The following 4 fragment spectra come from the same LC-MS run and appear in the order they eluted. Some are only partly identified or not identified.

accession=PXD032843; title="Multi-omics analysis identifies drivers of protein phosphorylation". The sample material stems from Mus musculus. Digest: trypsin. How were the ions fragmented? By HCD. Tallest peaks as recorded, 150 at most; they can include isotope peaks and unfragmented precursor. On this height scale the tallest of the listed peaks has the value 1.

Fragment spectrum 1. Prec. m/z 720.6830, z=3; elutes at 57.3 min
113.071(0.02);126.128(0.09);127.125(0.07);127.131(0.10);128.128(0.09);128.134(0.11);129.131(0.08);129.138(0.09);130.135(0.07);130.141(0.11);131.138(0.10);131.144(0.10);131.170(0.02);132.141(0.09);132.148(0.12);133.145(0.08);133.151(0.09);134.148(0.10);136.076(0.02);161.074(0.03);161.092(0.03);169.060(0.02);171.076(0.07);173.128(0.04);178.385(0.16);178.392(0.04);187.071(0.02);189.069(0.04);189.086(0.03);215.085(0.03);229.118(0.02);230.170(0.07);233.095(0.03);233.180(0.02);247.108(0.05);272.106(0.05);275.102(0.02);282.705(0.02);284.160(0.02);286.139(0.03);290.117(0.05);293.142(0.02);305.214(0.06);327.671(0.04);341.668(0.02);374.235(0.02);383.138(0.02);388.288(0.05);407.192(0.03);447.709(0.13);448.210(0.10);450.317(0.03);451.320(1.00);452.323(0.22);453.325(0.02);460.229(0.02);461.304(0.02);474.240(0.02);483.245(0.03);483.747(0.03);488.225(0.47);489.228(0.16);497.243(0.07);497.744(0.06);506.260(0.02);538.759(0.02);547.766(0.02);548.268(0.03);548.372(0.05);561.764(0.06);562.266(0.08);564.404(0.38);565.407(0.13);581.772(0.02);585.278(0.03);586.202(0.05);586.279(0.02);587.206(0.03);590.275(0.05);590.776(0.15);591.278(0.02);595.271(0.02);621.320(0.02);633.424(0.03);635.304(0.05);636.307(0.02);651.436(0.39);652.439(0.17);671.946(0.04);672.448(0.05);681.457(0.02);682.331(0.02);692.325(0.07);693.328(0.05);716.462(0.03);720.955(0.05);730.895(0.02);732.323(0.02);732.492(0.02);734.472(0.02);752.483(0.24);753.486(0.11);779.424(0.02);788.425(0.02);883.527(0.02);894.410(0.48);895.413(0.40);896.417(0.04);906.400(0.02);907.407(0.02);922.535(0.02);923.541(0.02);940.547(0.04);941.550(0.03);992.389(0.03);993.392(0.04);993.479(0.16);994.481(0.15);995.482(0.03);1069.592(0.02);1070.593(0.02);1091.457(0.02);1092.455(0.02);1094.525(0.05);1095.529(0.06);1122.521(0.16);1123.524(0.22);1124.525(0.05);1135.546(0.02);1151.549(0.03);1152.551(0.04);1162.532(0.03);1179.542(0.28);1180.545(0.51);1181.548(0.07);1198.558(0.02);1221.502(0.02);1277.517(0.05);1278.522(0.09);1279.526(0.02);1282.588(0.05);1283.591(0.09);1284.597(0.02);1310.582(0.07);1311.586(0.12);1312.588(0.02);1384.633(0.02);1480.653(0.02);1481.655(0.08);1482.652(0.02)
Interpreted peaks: 126.128 -> reporter, 127.125 -> reporter, 127.131 -> reporter, 128.128 -> reporter, 128.134 -> reporter, 129.131 -> reporter, 129.138 -> reporter, 130.135 -> reporter, 130.141 -> reporter, 131.138 -> reporter, 131.144 -> reporter, 132.141 -> reporter, 132.148 -> reporter, 133.145 -> reporter, 133.151 -> reporter, 134.148 -> reporter, 136.076 -> imm(Y), 161.074 -> internal-GM-CO, 161.092 -> internal-TS-CO, 169.060 -> internal-EG-H2O, 171.076 -> internal-TS-H2O, 187.071 -> internal-EG, 189.069 -> internal-GM, 189.086 -> internal-TS, 215.085 -> internal-MT-H2O, 229.118 -> internal-VE, 233.095 -> internal-MT, 272.106 -> internal-GMT-H2O, 275.102 -> b2-H3PO4, 282.705 -> y2++, 286.139 -> internal-VEG, 290.117 -> internal-GMT, 293.142 -> b5-H3PO4++, 305.214 -> intact tag, 341.668 -> b6-H3PO4++, 407.192 -> internal-PPPD, 447.709 -> b8-H3PO4++, 448.210 -> b8-H3PO4++ M+1, 451.320 -> y1, 452.323 -> y1 M+1, 453.325 -> y1 M+2, 474.240 -> internal-YGRP, 488.225 -> b4-H3PO4, 489.228 -> b4-H3PO4 M+1, 497.243 -> b9-H3PO4++, 497.744 -> b9-H3PO4++ M+1, 506.260 -> internal-PPPDV, 561.764 -> b10-H3PO4++, 564.404 -> y2, 565.407 -> y2 M+1, 585.278 -> b5-H3PO4, 586.202 -> b4, 586.279 -> b5-H3PO4 M+1, 587.206 -> b4 M+1, 590.275 -> b11-H3PO4++, 595.271 -> internal-PPDVEG, 633.424 -> y3-H2O, 635.304 -> internal-PPPDVE, 636.307 -> internal-PPPDVE M+1, 651.436 -> y3, 652.439 -> y3 M+1, 682.331 -> b6-H3PO4, 734.472 -> y4-H2O, 752.483 -> y4, 753.486 -> y4 M+1, 883.527 -> y5, 894.410 -> b8-H3PO4, 895.413 -> b8-H3PO4 M+1, 896.417 -> b8-H3PO4 M+2, 922.535 -> y6-H2O, 923.541 -> y6-H2O M+1, 940.547 -> y6, 941.550 -> y6 M+1, 992.389 -> b8, 993.392 -> b8 M+1, 993.479 -> b9-H3PO4, 994.481 -> b9-H3PO4 M+1, 995.482 -> b9-H3PO4 M+2, 1069.592 -> y7, 1070.593 -> y7 M+1, 1091.457 -> b9, 1092.455 -> b9 M+1, 1122.521 -> b10-H3PO4, 1179.542 -> b11-H3PO4, 1277.517 -> b11, 1310.582 -> b12-H3PO4
Assignment: (ac)-S(ph)YGRPPPDVEGMTSLK(tmtpro) [high]
Species: Mus musculus

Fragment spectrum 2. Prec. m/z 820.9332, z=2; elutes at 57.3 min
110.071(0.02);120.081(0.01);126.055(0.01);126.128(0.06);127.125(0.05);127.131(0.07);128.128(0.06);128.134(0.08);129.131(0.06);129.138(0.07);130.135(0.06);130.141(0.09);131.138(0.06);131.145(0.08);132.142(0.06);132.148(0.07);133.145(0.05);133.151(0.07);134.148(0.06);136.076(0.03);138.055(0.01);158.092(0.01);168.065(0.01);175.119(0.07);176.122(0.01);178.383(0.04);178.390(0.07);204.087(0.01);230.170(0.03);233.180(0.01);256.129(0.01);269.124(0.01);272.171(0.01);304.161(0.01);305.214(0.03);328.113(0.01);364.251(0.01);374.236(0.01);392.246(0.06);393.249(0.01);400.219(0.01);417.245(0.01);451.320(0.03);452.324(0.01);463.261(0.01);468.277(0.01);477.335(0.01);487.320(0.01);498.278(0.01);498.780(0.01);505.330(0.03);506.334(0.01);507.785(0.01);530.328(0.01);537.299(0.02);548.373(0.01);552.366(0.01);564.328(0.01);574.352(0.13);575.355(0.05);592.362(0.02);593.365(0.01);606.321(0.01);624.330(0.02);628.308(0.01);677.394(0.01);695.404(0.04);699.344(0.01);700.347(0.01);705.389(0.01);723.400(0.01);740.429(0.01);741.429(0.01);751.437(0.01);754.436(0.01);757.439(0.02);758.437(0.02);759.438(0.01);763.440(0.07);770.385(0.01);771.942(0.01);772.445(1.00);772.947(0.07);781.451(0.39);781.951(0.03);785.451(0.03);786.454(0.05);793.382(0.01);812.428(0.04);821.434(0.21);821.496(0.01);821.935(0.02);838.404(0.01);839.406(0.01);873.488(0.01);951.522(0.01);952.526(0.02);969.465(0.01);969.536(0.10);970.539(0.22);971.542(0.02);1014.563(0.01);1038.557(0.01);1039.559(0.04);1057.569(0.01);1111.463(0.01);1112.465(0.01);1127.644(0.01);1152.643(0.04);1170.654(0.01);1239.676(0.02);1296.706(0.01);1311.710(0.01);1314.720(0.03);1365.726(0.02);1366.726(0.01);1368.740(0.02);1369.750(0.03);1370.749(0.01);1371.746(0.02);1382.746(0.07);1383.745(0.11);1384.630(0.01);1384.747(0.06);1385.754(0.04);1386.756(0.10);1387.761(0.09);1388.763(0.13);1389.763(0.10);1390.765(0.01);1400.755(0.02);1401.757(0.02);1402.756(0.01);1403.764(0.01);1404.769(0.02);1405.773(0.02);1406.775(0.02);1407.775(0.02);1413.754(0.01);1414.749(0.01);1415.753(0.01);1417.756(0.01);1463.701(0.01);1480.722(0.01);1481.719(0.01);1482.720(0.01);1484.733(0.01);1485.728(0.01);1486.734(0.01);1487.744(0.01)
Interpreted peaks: 126.128 -> reporter, 127.125 -> reporter, 127.131 -> reporter, 128.128 -> reporter, 128.134 -> reporter, 129.131 -> reporter, 129.138 -> reporter, 130.135 -> reporter, 130.141 -> reporter, 131.138 -> reporter, 131.145 -> reporter, 132.142 -> reporter, 132.148 -> reporter, 133.145 -> reporter, 133.151 -> reporter, 134.148 -> reporter, 158.092 -> y1-NH3, 175.119 -> y1, 176.122 -> y1 M+1, 304.161 -> y2, 305.214 -> intact tag, 364.251 -> a1, 392.246 -> b1, 393.249 -> b1 M+1, 400.219 -> y3-NH3, 417.245 -> y3, 477.335 -> a2, 487.320 -> b2-H2O, 505.330 -> b2, 506.334 -> b2 M+1, 530.328 -> y4, 574.352 -> b3-H3PO4, 575.355 -> b3-H3PO4 M+1, 771.942 -> parent-H3PO4++, 785.451 -> y7, 838.404 -> b5-H2O, 951.522 -> y9-H2O, 969.536 -> y9, 1038.557 -> y10-H3PO4
Assignment: (tmtpro)-SIS(ph)PSPSAILER [fairly high]

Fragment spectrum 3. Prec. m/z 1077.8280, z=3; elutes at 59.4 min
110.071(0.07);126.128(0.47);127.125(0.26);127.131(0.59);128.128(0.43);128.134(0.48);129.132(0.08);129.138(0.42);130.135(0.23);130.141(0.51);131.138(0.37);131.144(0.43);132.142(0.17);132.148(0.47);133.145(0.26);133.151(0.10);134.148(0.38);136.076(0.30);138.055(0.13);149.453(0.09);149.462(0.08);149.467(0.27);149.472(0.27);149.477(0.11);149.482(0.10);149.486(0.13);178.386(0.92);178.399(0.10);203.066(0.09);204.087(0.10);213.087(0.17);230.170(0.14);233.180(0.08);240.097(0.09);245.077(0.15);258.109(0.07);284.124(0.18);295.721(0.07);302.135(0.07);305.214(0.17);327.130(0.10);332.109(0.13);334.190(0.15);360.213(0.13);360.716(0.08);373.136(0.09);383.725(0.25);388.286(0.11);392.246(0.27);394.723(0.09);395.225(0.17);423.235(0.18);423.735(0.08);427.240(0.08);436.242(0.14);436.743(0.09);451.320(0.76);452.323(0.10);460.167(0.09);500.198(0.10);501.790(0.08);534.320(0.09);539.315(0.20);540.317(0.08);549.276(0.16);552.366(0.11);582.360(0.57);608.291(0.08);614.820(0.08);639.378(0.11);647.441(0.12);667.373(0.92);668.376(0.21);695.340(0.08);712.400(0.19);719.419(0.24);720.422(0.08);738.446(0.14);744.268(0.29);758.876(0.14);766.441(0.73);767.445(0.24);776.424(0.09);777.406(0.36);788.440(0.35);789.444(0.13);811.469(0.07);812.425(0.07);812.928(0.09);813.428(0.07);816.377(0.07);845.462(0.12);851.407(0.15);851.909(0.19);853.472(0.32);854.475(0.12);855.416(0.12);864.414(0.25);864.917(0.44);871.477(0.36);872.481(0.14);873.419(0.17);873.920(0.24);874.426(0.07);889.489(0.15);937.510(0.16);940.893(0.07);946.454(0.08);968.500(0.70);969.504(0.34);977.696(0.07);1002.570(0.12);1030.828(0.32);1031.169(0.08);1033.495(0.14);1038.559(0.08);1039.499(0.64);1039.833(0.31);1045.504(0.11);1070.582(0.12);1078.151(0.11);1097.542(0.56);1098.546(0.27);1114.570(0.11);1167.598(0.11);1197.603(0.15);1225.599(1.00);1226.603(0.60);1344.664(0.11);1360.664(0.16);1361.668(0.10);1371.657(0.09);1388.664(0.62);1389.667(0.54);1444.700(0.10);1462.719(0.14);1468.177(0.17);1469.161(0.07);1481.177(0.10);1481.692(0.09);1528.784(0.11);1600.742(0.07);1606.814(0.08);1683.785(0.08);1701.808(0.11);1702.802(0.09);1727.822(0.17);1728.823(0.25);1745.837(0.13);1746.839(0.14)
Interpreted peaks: 110.071 -> imm(H), 126.128 -> reporter, 127.125 -> reporter, 127.131 -> reporter, 128.128 -> reporter, 128.134 -> reporter, 129.132 -> reporter, 129.138 -> reporter, 130.135 -> reporter, 130.141 -> reporter, 131.138 -> reporter, 131.144 -> reporter, 132.142 -> reporter, 132.148 -> reporter, 133.145 -> reporter, 133.151 -> reporter, 134.148 -> reporter, 136.076 -> imm(Y), 203.066 -> internal-SD, 213.087 -> internal-PD, 240.097 -> internal-EQ-H2O, 245.077 -> internal-DE, 258.109 -> internal-EQ, 284.124 -> internal-PDA, 302.135 -> internal-VSD, 305.214 -> intact tag, 332.109 -> internal-SDE, 360.213 -> y3++, 360.716 -> y3++ M+1, 373.136 -> internal-DEQ, 392.246 -> b1, 394.723 -> y4-H3PO4++, 451.320 -> y1, 452.323 -> y1 M+1, 460.167 -> internal-SDEQ, 500.198 -> internal-PDATD, 501.790 -> y6-H3PO4++, 539.315 -> b2, 540.317 -> b2 M+1, 582.360 -> y2, 608.291 -> y7++, 639.378 -> a3, 667.373 -> b3, 668.376 -> b3 M+1, 719.419 -> y3, 720.422 -> y3 M+1, 738.446 -> a4, 766.441 -> b4, 767.445 -> b4 M+1, 788.440 -> y4-H3PO4, 789.444 -> y4-H3PO4 M+1, 853.472 -> b5, 854.475 -> b5 M+1, 873.419 -> y13-H3PO4++, 873.920 -> y13-H3PO4++ M+1, 874.426 -> y13-H3PO4++ M+2, 889.489 -> y5-H3PO4, 968.500 -> b6, 969.504 -> b6 M+1, 1002.570 -> y6-H3PO4, 1097.542 -> b7, 1098.546 -> b7 M+1, 1197.603 -> a8, 1225.599 -> b8, 1226.603 -> b8 M+1, 1360.664 -> a9, 1361.668 -> a9 M+1, 1388.664 -> b9, 1389.667 -> b9 M+1, 1462.719 -> y10-H3PO4, 1600.742 -> b11, 1745.837 -> y13-H3PO4, 1746.839 -> y13-H3PO4 M+1
Assignment: (tmtpro)-SFQVSDEQYPDATDEDLTS(ph)HMK(tmtpro) [high]
Species: Mus musculus

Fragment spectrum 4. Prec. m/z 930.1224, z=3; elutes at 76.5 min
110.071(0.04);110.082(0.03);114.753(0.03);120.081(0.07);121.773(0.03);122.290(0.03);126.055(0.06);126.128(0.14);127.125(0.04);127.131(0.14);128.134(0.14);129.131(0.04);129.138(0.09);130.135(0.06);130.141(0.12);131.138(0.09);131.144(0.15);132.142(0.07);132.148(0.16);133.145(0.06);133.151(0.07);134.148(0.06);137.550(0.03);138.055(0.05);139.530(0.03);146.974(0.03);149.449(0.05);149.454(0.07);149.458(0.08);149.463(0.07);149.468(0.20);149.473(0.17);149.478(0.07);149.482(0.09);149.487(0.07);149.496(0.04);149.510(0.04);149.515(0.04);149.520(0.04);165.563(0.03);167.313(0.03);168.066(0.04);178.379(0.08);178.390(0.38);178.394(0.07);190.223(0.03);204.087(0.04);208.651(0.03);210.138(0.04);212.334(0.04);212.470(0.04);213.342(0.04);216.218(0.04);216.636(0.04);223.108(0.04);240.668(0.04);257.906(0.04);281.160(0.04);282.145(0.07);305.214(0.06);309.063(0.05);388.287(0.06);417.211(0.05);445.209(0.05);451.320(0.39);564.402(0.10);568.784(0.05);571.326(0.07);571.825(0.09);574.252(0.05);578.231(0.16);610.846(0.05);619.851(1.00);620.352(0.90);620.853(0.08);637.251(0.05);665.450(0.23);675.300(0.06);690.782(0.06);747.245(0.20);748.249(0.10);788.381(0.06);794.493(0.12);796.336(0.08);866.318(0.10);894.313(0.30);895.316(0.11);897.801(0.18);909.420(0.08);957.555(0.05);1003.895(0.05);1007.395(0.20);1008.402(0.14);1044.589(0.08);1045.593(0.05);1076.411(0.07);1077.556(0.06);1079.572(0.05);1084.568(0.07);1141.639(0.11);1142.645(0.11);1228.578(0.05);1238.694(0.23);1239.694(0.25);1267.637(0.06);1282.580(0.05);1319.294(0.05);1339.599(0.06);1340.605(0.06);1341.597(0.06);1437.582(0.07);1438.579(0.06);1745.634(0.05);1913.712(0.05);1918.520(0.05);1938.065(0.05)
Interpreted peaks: 110.071 -> imm(H), 120.081 -> imm(F), 126.128 -> reporter, 127.125 -> reporter, 127.131 -> reporter, 128.134 -> reporter, 129.131 -> reporter, 129.138 -> reporter, 130.135 -> reporter, 130.141 -> reporter, 131.138 -> reporter, 131.144 -> reporter, 132.142 -> reporter, 132.148 -> reporter, 133.145 -> reporter, 133.151 -> reporter, 134.148 -> reporter, 282.145 -> internal-PPS, 305.214 -> intact tag, 445.209 -> internal-PPSY, 451.320 -> y1, 564.402 -> y2, 571.326 -> y7++, 571.825 -> y7++ M+1, 574.252 -> internal-PPSYE, 578.231 -> b5-H3PO4, 610.846 -> y8-H2O++, 619.851 -> y8++, 620.352 -> y8++ M+1, 620.853 -> y8++ M+2, 665.450 -> y3, 675.300 -> internal-PPSYET, 690.782 -> b12++, 747.245 -> b6, 748.249 -> b6 M+1, 794.493 -> y4, 796.336 -> b7-H3PO4, 866.318 -> a7, 894.313 -> b7, 895.316 -> b7 M+1, 909.420 -> b8-H3PO4, 957.555 -> y5, 1007.395 -> b8, 1008.402 -> b8 M+1, 1044.589 -> y6, 1045.593 -> y6 M+1, 1076.411 -> b9-H2O, 1141.639 -> y7, 1142.645 -> y7 M+1, 1238.694 -> y8, 1239.694 -> y8 M+1, 1282.580 -> b12-H3PO4, 1339.599 -> b13-H3PO4, 1340.605 -> b13-H3PO4 M+1, 1341.597 -> b13-H3PO4 M+2, 1437.582 -> b13, 1438.579 -> b13 M+1
Assignment: (ac)-SHNS(ph)QAFLSTNAGLPPSYETIK(tmtpro) [medium]; alternatively (ac)-S(ph)HNSQAFLSTNAGLPPSYETIK(tmtpro) [very low]
Localization is not certain.